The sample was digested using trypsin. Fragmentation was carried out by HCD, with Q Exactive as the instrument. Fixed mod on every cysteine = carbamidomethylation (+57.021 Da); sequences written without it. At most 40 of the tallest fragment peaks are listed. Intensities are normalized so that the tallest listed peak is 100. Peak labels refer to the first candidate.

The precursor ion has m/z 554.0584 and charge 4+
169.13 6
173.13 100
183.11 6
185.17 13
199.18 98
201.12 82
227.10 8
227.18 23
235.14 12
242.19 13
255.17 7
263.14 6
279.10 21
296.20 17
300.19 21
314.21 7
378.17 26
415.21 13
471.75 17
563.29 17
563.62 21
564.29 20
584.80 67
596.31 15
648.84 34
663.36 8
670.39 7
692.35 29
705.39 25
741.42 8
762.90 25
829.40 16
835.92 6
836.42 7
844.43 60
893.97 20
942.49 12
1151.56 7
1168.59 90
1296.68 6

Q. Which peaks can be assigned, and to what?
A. y(4) 564.29; y(5) 692.35; y(6) 829.40; y(6) 2+ 415.21; y(7) 942.49; y(7) 2+ 471.75; y(9) 1168.59; y(9) 2+ 584.80; y(10) 1296.68; y(10) 2+ 648.84; y(11) 2+ 705.39; y(12) 2+ 762.90; y(13) 2+ 844.43; y(13) 3+ 563.29; y(14) 2+ 893.97; y(14) 3+ 596.31; b(2) 227.18; b(3) 314.21; y(9)-NH3 1151.56; y(13)-NH3 2+ 835.92; b(3)-H2O 296.20; a(2) 199.18; internal LS-CO 173.13; internal LS-H2O 183.11; internal LS 201.12; internal PE 227.10; internal VY-CO 235.14; internal IK 242.19; internal VY 263.14; internal YD 279.10; internal SLV 300.19; internal VYD 378.17; y(13) 3+ isotope 563.62; y(13)-NH3 2+ isotope 836.42

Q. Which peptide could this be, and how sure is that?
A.
#1 LLSLVYDIKPELHQNFRQ: almost certain

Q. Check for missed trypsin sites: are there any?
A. 1 found, after R17.

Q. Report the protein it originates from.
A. V-type proton ATPase subunit G (NEMVEDRAFT_v1g191954, A7SP62), residues 99 to 116.